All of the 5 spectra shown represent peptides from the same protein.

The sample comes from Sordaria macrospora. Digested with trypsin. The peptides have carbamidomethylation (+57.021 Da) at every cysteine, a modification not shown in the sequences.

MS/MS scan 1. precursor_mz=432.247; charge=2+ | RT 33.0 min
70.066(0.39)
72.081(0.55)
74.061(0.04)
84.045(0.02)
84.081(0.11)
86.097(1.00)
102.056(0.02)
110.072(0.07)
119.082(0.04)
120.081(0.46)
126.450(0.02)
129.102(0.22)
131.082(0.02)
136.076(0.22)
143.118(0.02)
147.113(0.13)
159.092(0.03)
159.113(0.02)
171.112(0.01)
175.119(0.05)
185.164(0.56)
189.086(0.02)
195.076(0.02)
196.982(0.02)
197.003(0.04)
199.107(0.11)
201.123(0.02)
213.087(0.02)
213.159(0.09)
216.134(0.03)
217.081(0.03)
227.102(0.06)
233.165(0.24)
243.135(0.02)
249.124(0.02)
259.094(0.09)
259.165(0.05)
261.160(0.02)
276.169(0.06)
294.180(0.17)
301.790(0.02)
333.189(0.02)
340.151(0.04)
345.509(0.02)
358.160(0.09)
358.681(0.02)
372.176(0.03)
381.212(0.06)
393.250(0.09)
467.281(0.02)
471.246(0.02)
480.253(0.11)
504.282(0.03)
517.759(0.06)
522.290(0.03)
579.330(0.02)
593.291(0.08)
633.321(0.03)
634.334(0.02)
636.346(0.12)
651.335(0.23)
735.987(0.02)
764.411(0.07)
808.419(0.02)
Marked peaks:
imm. V: 72.08
imm. E-H2O: 84.05
imm. K-NH3: 84.08
imm. L/I: 86.10
imm. E: 102.06
imm. F: 120.08
y1-H2O: 129.10
y1: 147.11
a2: 185.16
b2: 213.16
internal IE: 243.14
internal EE: 259.09
y2-H2O: 276.17
y2: 294.18
internal EEV-H2O: 340.15
internal EEV: 358.16
internal IEE: 372.18
y3: 393.25
b4: 471.25
y4-H2O: 504.28
y4: 522.29
y5-H2O: 633.32
y5: 651.34
y6: 764.41
Ranking:
  VIEEVFK (99%)

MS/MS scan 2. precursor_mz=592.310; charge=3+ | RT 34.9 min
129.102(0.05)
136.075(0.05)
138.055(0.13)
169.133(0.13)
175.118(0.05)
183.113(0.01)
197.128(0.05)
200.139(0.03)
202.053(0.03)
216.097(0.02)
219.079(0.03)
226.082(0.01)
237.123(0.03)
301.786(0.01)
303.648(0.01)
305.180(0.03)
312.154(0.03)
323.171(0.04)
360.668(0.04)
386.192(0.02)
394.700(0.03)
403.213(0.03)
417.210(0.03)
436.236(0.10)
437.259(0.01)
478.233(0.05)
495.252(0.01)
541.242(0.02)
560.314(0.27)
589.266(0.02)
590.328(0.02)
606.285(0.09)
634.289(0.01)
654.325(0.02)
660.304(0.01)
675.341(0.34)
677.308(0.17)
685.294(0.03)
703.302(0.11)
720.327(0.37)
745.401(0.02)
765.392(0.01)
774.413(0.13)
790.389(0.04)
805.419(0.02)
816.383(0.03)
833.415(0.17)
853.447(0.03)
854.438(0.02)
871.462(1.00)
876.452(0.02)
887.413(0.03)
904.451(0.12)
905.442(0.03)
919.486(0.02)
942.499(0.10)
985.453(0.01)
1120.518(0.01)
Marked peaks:
imm. Y: 136.08
internal PV-CO: 169.13
y1: 175.12
b2-NH3: 183.11
internal PV: 197.13
b2: 200.14
b5++: 303.65
internal PVD: 312.15
b6++: 360.67
b7++: 417.21
y8++: 436.24
b4: 478.23
y5: 560.31
b5-NH3: 589.27
b5: 606.29
y6: 675.34
b6-NH3: 703.30
b6: 720.33
y7: 774.41
a7: 805.42
b7-NH3: 816.38
b7: 833.42
y8-H2O: 853.45
y8-NH3: 854.44
y8: 871.46
a8: 876.45
b8: 904.45
y9: 942.50
Ranking:
  KADYQNIAPVDGSLQR (99%)
Apparently also in the isolation window: AM(+15.99)PGPAISQNIGGEEGTK, 3+, precursor 591.62. Ions: b2 219.08, y3 305.18, b6 541.24, b7 654.33, y7 677.31, y8 790.39

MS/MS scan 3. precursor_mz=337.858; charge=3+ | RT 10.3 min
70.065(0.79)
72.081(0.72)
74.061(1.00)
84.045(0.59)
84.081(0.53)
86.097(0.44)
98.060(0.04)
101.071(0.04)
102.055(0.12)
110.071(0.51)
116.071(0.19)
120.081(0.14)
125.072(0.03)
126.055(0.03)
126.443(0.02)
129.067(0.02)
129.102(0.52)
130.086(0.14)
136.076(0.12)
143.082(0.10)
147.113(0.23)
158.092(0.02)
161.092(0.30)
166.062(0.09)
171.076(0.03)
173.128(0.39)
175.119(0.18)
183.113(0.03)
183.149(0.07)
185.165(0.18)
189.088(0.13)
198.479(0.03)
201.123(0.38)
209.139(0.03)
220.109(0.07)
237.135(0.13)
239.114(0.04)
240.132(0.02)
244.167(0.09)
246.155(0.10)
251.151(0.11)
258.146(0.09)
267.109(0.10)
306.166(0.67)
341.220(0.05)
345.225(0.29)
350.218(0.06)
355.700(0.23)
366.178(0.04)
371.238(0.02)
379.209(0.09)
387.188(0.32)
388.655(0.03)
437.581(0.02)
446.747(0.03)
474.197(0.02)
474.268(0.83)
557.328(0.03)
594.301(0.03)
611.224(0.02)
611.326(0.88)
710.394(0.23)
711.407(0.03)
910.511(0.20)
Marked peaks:
imm. V: 72.08
a1: 74.06
imm. E-H2O: 84.05
imm. L/I: 86.10
imm. E: 102.06
imm. H: 110.07
y1-NH3: 158.09
a2: 161.09
b2-H2O: 171.08
internal SL-CO: 173.13
y1: 175.12
internal SL-H2O: 183.11
b2: 189.09
internal SL: 201.12
internal VH-CO: 209.14
internal VH: 237.14
internal HE-CO: 239.11
y2: 246.16
internal HE: 267.11
y5++: 306.17
y3: 345.23
internal LVH: 350.22
y6++: 355.70
internal VHE: 366.18
y4: 474.27
y5-NH3: 594.30
y5: 611.33
y6: 710.39
y8: 910.51
Ranking:
  TSLVHEVAR (99%)

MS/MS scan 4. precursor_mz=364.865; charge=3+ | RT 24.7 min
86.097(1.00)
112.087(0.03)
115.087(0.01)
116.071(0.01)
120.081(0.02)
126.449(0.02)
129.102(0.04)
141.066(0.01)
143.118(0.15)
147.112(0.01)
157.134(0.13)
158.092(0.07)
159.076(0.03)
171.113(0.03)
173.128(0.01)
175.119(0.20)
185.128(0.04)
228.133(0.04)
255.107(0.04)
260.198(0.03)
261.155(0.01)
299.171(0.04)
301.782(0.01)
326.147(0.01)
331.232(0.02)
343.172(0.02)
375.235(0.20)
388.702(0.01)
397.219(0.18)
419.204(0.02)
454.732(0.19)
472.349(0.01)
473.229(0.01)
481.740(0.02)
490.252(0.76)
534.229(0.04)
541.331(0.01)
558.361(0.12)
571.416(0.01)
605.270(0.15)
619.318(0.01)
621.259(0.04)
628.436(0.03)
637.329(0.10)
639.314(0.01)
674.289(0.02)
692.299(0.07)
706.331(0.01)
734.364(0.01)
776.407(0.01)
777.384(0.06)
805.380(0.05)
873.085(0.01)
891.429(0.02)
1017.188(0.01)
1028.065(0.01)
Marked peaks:
imm. L/I: 86.10
imm. R-NH3: 112.09
imm. F: 120.08
a2: 157.13
y1-NH3: 158.09
y1: 175.12
b2: 185.13
internal ADR: 343.17
y3: 375.24
y6-NH3++: 388.70
y6++: 397.22
internal DRF: 419.20
y7++: 454.73
y8-NH3++: 481.74
y8++: 490.25
internal DRFD: 534.23
y5-H2O: 619.32
y5: 637.33
y6-NH3: 776.41
a7: 777.38
b7: 805.38
y7-NH3: 891.43
Ranking:
  LADRFDSLR (98%)

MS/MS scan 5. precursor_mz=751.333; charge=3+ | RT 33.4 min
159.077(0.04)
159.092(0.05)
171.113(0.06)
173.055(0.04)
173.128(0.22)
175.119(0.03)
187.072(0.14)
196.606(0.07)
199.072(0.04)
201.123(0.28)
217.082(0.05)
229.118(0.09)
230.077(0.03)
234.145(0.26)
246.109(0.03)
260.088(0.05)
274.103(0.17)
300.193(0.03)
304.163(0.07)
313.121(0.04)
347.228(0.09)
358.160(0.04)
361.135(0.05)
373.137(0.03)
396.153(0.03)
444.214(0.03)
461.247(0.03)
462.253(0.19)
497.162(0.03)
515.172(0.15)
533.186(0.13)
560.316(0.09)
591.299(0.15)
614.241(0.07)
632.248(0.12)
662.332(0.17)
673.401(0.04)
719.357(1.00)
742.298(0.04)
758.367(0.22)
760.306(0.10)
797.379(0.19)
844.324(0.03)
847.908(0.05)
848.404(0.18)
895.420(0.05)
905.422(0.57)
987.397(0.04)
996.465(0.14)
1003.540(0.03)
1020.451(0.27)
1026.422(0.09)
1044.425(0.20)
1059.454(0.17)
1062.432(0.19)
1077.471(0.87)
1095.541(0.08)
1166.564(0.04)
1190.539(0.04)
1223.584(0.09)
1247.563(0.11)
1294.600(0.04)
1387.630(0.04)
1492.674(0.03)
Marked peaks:
internal GT: 159.08
internal GL: 171.11
internal GD: 173.06
internal GE: 187.07
internal ES-H2O: 199.07
internal ES: 217.08
internal DI: 229.12
internal GDG: 230.08
y2: 234.15
a3: 246.11
internal SGD: 260.09
b3: 274.10
y3: 347.23
internal EDI: 358.16
b4: 361.14
internal GAED: 373.14
y9-H2O++: 444.21
y4: 462.25
b6-H2O: 515.17
b6: 533.19
y5: 591.30
b7-H2O: 614.24
b7: 632.25
y6: 662.33
y7: 719.36
b8-H2O: 742.30
b8: 760.31
y8: 848.40
y9: 905.42
b11-H2O: 987.40
y10: 1020.45
b12-H2O: 1044.43
y11-H2O: 1059.45
b12: 1062.43
y11: 1077.47
y12: 1190.54
y13: 1247.56
y15-H2O: 1387.63
y16: 1492.67
Ranking:
  SGESGDVQSGTGLGDGEGAEDISK (99%)
Apparently also in the isolation window: TVVEETPDSAGAVTHPEVEER, 3+, precursor 751.36. Ions: y1 175.12, b2 201.12, b3 300.19, y2 304.16, y6 758.37, y7 895.42, y9 1095.54

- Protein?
  Midasin (SMACR_08888, A0A8S9A4Y4).